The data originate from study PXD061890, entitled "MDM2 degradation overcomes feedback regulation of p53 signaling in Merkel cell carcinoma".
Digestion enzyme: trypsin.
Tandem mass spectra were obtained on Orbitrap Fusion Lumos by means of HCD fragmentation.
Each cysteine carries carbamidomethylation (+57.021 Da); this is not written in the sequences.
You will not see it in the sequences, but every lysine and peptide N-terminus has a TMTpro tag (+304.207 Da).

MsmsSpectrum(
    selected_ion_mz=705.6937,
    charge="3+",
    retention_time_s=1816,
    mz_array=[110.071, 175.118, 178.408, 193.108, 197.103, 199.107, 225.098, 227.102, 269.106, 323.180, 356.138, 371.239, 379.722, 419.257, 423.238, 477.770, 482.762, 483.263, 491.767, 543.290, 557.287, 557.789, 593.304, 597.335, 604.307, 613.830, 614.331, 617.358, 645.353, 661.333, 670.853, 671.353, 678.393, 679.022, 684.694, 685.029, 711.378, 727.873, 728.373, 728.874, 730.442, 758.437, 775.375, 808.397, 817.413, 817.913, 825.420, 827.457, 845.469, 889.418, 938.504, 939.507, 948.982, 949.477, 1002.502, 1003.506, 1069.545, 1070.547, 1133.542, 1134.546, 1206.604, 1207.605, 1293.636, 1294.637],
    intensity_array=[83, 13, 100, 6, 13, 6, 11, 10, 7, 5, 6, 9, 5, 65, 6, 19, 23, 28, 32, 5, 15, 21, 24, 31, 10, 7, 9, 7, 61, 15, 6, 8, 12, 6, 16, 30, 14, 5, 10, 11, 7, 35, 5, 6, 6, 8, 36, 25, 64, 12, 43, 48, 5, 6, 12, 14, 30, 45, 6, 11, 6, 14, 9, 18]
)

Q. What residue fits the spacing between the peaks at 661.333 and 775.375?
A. The gap comes to 114.042. The residue that fits is asparagine (N), residue mass 114.043.

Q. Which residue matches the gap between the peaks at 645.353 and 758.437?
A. Delta = 113.084; match: leucine or isoleucine (L/I) (residue mass 113.084).

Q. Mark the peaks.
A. 175.12 = y(1); 661.33 = y(5); 775.38 = y(6); 889.42 = y(7); 1002.50 = y(8); 1133.54 = y(9); 419.26 = b(1); 645.35 = b(3); 758.44 = b(4); 845.47 = b(5); 491.77 = b(6) 2+; 557.29 = b(7) 2+; 613.83 = b(8) 2+; 670.85 = b(9) 2+; 727.87 = b(10) 2+; 371.24 = y(3)-CH4SO; 597.34 = y(5)-CH4SO; 711.38 = y(6)-CH4SO; 825.42 = y(7)-CH4SO; 938.50 = y(8)-CH4SO; 1069.55 = y(9)-CH4SO; 1206.60 = y(10)-CH4SO; 1293.64 = y(11)-CH4SO; 827.46 = b(5)-H2O; 482.76 = b(6)-H2O 2+; 617.36 = a(3); 730.44 = a(4); 197.10 = int. SH-CO; 199.11 = int. PE-CO; 225.10 = int. SH; 227.10 = int. PE; 269.11 = int. HM; 356.14 = int. SHM; 110.07 = imm(H); 483.26 = b(6)-H2O 2+ iso1; 614.33 = b(8) 2+ iso1; 671.35 = b(9) 2+ iso1; 939.51 = y(8)-CH4SO iso1; 1003.51 = y(8) iso1

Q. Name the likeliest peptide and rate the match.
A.
  NPEISHMLNNPELM[Oxidation]R: firm

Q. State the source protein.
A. Ubiquilin-4 (UBQLN4, Q9NRR5), residues 232 to 246.

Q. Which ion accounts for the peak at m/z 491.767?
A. The peak at m/z 491.767 is b(6) 2+: the first 6 residues (NPEISH), charge 2+.